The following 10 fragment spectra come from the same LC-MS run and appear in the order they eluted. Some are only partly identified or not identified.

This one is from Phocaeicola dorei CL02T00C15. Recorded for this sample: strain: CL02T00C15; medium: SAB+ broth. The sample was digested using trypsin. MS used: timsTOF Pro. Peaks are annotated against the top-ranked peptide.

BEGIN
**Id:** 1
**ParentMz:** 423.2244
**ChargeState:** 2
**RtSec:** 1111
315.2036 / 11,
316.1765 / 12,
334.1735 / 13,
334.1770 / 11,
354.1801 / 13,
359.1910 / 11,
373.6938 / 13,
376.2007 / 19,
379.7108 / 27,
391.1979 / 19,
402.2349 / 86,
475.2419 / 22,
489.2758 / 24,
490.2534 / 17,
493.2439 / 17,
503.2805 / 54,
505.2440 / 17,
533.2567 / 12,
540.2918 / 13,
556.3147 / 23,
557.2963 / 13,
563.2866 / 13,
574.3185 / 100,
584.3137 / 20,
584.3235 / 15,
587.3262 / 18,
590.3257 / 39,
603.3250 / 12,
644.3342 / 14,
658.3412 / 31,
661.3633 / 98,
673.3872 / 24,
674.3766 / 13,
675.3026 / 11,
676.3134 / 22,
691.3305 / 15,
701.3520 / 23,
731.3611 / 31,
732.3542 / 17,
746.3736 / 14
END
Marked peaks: 490.2534 [y4], 658.3412 [y6]
ID: VSPAVEDK picked at isotope +1 45% / LNDAIGDK 10%
The fragments do not clearly separate these candidates.

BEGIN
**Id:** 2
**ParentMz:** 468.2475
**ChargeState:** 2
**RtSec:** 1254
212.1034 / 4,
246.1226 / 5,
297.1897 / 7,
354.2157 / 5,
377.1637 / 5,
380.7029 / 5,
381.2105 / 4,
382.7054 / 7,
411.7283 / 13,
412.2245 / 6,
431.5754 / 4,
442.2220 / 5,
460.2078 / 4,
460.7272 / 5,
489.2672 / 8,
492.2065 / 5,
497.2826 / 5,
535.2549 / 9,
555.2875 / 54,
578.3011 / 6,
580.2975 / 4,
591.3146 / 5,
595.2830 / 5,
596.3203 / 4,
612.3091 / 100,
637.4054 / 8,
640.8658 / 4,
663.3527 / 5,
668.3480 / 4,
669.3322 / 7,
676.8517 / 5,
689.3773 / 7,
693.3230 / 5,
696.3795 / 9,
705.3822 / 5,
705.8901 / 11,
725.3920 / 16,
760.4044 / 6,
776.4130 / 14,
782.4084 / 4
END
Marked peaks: 489.2672 [y4], 689.3773 [y6], 776.4130 [y7]
ID: SASSIDQVK picked at isotope +1 80%

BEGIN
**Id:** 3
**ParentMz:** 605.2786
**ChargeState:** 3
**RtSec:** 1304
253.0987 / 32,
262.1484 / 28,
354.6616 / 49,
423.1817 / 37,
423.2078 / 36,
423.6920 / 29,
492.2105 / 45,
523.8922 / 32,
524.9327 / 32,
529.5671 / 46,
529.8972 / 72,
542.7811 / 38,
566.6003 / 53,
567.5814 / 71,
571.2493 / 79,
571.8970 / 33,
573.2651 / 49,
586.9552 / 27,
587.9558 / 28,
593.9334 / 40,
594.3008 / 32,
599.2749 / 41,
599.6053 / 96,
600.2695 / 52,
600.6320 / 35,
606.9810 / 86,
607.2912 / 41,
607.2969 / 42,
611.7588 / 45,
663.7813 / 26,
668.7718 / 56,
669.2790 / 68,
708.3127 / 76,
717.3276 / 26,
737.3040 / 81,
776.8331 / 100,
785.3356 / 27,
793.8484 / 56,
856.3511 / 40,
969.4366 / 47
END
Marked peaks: 262.1484 [y2], 571.2493 [y5], 708.3127 [y6], 354.6616 [y6++], 423.1817 [y7++], 668.7718 [y11++], 737.3040 [y12++], 793.8484 [y13++], 529.5671 [y13+++], 567.5814 [y14+++], 969.4366 [b8], 776.8331 [b13++], 785.3356 [y13-NH3++], 599.2749 [precursor-H2O+++], 599.6053 [precursor-NH3+++], 529.8972 [y13+++ M+1], 669.2790 [y11++ M+1]
ID: INIHN(deam)NFDHHGHDSR 50% / INIHNN(deam)FDHHGHDSR 45%
Localization is not certain.

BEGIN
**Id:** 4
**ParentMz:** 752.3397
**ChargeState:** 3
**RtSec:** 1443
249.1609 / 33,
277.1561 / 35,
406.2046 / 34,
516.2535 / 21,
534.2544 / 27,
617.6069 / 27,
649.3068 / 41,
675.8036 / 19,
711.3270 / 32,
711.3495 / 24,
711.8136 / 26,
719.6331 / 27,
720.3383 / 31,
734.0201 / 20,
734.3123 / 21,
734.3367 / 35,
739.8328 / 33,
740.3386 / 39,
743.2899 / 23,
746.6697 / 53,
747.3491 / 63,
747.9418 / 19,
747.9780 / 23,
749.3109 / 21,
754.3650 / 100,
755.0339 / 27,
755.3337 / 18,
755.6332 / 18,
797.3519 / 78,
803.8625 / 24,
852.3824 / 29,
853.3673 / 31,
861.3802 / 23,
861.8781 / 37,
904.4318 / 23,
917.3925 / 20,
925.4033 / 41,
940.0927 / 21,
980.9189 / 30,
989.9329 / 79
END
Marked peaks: 649.3068 [y5], 720.3383 [y6], 711.3270 [y13++], 739.8328 [y14++], 797.3519 [y15++], 861.3802 [y16++], 925.4033 [y17++], 989.9329 [y18++], 277.1561 [b2], 406.2046 [b3], 534.2544 [b4], 675.8036 [b12++], 803.8625 [b15++], 852.3824 [y16-H2O++], 980.9189 [y18-H2O++], 516.2535 [b4-H2O], 249.1609 [a2], 746.6697 [precursor-NH3+++], 740.3386 [y14++ M+1], 861.8781 [y16++ M+1]
ID: LYEQQN(deam)GSADKDANATMQNR 80%

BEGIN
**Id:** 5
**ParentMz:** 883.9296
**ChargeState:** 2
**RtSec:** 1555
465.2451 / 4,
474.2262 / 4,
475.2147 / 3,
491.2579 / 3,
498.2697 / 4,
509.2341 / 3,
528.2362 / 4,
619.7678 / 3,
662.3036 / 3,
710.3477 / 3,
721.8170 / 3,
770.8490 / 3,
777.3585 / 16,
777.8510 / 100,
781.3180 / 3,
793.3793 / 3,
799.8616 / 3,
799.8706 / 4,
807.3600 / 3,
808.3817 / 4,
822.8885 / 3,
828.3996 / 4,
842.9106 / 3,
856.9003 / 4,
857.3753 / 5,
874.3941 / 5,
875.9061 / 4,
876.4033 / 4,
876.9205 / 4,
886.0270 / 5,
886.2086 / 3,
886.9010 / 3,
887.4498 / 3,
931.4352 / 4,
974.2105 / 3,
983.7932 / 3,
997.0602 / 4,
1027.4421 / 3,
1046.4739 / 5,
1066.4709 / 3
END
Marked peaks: 931.4352 [y11], 1046.4739 [y12], 777.8510 [y17++], 857.3753 [y10-NH3], 876.4033 [b9-NH3], 509.2341 [int. PPDQA]
ID: VLPPDQAN(deam)GVGGGNNSGGR 60%

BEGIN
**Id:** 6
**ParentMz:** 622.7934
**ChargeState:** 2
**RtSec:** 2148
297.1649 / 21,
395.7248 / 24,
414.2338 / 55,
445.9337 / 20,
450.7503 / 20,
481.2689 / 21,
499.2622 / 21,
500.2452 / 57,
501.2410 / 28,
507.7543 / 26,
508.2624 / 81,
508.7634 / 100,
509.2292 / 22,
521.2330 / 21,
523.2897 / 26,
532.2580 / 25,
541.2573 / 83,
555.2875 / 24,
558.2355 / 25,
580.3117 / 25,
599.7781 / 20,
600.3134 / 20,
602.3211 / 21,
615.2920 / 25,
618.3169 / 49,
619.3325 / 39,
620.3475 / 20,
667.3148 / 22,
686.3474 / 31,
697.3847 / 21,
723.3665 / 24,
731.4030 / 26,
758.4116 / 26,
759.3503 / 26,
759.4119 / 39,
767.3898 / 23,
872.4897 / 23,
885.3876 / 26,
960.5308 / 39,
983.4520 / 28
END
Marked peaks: 983.4520 [y8]
ID: YPVSQEFMDK picked at isotope +1 55%

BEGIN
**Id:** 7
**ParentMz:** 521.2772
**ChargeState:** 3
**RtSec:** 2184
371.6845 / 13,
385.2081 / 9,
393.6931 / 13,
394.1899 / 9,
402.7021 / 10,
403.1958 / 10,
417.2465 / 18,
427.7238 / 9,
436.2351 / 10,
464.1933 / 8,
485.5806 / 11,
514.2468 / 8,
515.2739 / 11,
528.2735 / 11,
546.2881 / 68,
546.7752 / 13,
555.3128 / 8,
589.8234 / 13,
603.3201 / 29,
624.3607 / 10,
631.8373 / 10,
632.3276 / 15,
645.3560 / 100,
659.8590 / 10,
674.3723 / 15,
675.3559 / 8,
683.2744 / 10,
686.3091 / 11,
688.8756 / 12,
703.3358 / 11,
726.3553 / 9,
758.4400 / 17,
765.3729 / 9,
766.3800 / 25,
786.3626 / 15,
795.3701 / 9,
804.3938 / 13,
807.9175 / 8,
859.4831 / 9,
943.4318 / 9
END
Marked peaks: 417.2465 [y3], 546.2881 [y4], 645.3560 [y5], 758.4400 [y6], 859.4831 [y7], 703.3358 [b6], 804.3938 [b7], 402.7021 [b7++], 528.2735 [y4-H2O], 403.1958 [b3-NH3], 686.3091 [b6-NH3], 786.3626 [b7-H2O], 393.6931 [b7-H2O++], 394.1899 [b7-NH3++], 515.2739 [precursor-H2O+++]
ID: QKYPN(deam)ATIVEIER 65% / Q(deam)KYPNATIVEIER 20%
Localization is not certain.

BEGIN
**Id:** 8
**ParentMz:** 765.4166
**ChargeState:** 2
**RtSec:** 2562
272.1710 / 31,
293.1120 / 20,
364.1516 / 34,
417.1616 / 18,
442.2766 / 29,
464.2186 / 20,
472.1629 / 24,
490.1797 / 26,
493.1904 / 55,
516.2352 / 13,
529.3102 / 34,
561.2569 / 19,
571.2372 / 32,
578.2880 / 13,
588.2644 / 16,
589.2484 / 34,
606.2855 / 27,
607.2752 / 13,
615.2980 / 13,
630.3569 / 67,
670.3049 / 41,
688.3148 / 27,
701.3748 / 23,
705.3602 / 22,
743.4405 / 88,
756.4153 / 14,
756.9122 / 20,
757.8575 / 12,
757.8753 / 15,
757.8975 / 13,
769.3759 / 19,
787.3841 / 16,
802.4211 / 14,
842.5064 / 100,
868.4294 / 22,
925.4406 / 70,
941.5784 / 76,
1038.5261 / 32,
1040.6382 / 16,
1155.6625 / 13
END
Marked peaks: 272.1710 [y2], 442.2766 [y4], 529.3102 [y5], 630.3569 [y6], 743.4405 [y7], 842.5064 [y8], 941.5784 [y9], 1040.6382 [y10], 1155.6625 [y11], 490.1797 [b5], 589.2484 [b6], 688.3148 [b7], 787.3841 [b8], 472.1629 [b5-H2O], 571.2372 [b6-H2O], 670.3049 [b7-H2O], 769.3759 [b8-H2O], 756.4153 [precursor-H2O++], 417.1616 [int. N(deam)SDV], 756.9122 [precursor-H2O++ M+1]
ID: TAN(deam)SDVVVITSGIPR 90%
Modifications: deamidation on N3

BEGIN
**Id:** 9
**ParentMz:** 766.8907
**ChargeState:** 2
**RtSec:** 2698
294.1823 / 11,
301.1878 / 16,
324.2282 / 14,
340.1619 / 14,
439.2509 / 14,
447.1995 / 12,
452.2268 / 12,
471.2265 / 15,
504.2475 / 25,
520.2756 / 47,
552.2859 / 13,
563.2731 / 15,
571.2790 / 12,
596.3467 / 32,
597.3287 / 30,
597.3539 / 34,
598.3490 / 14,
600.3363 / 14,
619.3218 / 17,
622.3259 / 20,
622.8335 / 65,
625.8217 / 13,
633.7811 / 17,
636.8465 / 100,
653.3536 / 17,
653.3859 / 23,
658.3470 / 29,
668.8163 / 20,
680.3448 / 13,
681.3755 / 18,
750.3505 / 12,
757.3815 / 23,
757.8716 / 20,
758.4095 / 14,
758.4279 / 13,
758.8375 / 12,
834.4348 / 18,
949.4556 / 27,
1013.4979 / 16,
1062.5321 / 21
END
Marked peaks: 294.1823 [y2], 520.2756 [y4], 834.4348 [y7], 949.4556 [y8], 1062.5321 [y9], 636.8465 [y11++], 471.2265 [b4], 1013.4979 [b9], 757.8716 [precursor-H2O++], 324.2282 [int. PII], 439.2509 [int. PIIN(deam)]
ID: MEPIIN(deam)SQVPEFK 99%
Modifications: deamidation on N6

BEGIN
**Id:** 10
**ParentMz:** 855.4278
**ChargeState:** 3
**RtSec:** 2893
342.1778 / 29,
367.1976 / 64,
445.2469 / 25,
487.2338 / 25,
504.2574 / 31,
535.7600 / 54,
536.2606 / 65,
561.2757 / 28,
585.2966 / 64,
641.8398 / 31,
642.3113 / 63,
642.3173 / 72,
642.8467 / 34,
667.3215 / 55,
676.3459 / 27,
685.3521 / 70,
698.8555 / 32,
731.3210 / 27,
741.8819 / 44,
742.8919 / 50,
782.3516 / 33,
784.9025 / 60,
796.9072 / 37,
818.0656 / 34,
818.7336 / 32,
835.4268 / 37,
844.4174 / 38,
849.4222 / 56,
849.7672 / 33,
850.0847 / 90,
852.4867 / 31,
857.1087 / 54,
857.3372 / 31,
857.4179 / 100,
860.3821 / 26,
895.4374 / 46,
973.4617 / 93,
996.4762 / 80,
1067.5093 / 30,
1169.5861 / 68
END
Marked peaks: 367.1976 [y3], 504.2574 [y4], 667.3215 [y5], 782.3516 [y6], 895.4374 [y7], 996.4762 [y8], 1067.5093 [y9], 445.2469 [b4], 844.4174 [b8], 973.4617 [b9], 1169.5861 [b11], 487.2338 [y4-NH3], 849.4222 [precursor-H2O+++], 849.7672 [precursor-NH3+++]
ID: LPYANN(deam)GLEPVISQATIDYHYGK 75% / LPYAN(deam)NGLEPVISQATIDYHYGK 15%
Localization is not certain.